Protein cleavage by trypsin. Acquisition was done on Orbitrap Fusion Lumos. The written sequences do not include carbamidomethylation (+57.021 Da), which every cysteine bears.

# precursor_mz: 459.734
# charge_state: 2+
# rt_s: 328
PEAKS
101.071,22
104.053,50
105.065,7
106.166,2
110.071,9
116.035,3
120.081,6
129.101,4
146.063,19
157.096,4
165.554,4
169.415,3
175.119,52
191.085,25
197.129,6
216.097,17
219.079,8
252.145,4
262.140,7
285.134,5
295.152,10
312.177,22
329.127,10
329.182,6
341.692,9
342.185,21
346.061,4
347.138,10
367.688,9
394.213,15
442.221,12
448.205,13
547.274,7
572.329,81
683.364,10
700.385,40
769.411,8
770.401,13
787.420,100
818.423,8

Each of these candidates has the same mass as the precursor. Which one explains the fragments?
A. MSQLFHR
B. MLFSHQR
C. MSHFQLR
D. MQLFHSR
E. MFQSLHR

Candidate A: MSQLFHR. Totals of matched b and y ions: 8 for A, 3 for B, 5 for C, 3 for D and 4 for E.

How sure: 0.98
Labelled peaks: 101.071 (immonium Q); 104.053 (immonium M); 110.071 (immonium H); 120.081 (immonium F); 175.119 (y1); 191.085 (a2); 216.097 (internal SQ); 219.079 (b2); 285.134 (internal FH); 295.152 (y2-NH3); 312.177 (y2); 329.127 (b3-H2O); 329.182 (internal SQL); 342.185 (y5-NH3++); 347.138 (b3); 394.213 (y6++); 442.221 (y3-NH3); 572.329 (y4); 683.364 (y5-NH3); 700.385 (y5); 769.411 (y6-H2O); 787.420 (y6)